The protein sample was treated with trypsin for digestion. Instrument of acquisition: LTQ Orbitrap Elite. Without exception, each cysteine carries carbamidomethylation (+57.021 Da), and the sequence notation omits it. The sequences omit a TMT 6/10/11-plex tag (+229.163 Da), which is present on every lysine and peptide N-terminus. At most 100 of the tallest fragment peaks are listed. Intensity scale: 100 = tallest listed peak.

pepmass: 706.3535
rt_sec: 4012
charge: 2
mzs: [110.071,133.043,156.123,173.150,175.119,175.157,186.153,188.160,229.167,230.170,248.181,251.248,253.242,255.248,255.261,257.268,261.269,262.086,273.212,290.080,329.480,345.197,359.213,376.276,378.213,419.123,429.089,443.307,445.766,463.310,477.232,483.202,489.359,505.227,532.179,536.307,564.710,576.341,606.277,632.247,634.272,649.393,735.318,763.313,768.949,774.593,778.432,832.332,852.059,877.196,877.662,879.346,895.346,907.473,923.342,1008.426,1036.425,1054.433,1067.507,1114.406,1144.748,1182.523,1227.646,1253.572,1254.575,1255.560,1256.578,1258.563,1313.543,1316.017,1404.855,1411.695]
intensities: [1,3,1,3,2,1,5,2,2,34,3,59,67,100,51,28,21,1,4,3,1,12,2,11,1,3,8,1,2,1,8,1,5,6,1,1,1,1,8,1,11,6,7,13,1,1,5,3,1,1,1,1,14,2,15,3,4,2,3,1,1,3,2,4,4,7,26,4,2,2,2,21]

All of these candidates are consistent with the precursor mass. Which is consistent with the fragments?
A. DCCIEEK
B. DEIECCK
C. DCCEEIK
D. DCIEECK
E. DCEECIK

Choose E, DCEECIK.

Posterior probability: 0.99
What each peak is:
imm C(cam)	133.04
whole tag	230.17
b(1)	345.20
y(1)	376.28
a(2)	477.23
y(2)	489.36
b(2)	505.23
a(3)	606.28
b(3)	634.27
y(3)	649.39
a(4)	735.32
b(4)	763.31
y(4)	778.43
a(5)	895.35
y(5)	907.47
b(5)	923.34
a(6)	1008.43
b(6)	1036.43
y(6)	1067.51
p	1411.70